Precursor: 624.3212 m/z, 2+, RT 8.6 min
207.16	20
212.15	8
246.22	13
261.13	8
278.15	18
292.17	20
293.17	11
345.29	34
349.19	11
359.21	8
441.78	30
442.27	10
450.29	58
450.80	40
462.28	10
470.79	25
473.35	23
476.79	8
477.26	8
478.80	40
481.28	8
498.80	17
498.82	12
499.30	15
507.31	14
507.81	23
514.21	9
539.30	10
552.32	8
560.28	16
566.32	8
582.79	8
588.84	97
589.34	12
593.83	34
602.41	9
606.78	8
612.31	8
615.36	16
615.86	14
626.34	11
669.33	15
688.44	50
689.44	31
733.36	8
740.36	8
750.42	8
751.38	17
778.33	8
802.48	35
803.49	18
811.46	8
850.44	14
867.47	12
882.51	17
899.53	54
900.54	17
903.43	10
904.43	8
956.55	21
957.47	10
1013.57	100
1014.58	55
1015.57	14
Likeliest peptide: AYGGPNSQQVVK
ID confidence: 0.99
Mods: none
Elemental formula: C54H86N16O18
Mass error: -2.2 ppm
Intensity explained: 58%
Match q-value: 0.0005
Taxon: Saccharomyces cerevisiae
Neutral mass: 1246.628 Da
Fragment ions: {"a(2)": 207.16, "y(2)": 246.22, "b(3)": 292.17, "y(3)": 345.29, "b(4)": 349.19, "y(8)^2+": 450.29, "y(4)": 473.35, "y(9)^2+": 478.80, "y(10)^2+": 507.31, "b(6)": 560.28, "y(11)^2+": 588.84, "prec-18^2+": 615.36, "y(6)": 688.44, "y(7)": 802.48, "y(7) M+1": 803.49, "y(8)-17": 882.51, "y(8)": 899.53, "y(8) M+1": 900.54, "b(9)": 903.43, "y(9)": 956.55, "y(9) M+1": 957.47, "y(10)": 1013.57, "y(10) M+1": 1014.58}

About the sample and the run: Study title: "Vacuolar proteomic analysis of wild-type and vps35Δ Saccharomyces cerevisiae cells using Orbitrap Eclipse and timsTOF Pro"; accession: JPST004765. The material is from Saccharomyces cerevisiae. Recorded for this sample: strain: BY4741; material: isolated vacuoles; genotype: vps35 deletion; time: stationary phase. Digestion of the proteins employed trypsin. The fragment scans are low resolution (about ±0.5 m/z).